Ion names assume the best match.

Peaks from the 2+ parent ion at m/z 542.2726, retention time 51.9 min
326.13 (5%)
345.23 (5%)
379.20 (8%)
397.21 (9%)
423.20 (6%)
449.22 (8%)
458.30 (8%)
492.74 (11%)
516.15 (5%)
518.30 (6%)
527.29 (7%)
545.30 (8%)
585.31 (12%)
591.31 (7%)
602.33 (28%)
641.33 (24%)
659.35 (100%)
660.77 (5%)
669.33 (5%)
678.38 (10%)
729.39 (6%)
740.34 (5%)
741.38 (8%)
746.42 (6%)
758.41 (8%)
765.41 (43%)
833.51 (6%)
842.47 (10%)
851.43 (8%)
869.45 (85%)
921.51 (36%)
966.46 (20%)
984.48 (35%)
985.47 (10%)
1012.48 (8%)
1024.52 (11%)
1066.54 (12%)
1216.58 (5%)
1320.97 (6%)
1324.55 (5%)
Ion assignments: y3 = 345.23 | y5 = 545.30 | y6 = 602.33 | y7 = 659.35 | y8 = 758.41 | y9 = 869.45 | y10 = 984.48 | y10(2+) = 492.74 | b3 = 326.13 | y5-H2O = 527.29 | y6-NH3 = 585.31 | y7-H2O = 641.33 | y8-NH3 = 741.38 | y9-H2O = 851.43 | y10-H2O = 966.46
Candidate peptides: {"VDE[-18.0106]VGGEALGR": 0.85}
Molecular formula: C45H74N14O17 | Share of listed intensity explained: 60% | Bonds covered: 7 of 10 | Observed mass: 1082.531 Da | Residues the ladder does not order: E7-A8, L9-R11

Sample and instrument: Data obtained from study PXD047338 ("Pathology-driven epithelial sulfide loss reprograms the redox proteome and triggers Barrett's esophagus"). The material is from Homo sapiens. Recorded for this sample: material: esophageal biopsy. Cleavage enzyme: trypsin. Source instrument: timsTOF Pro 2.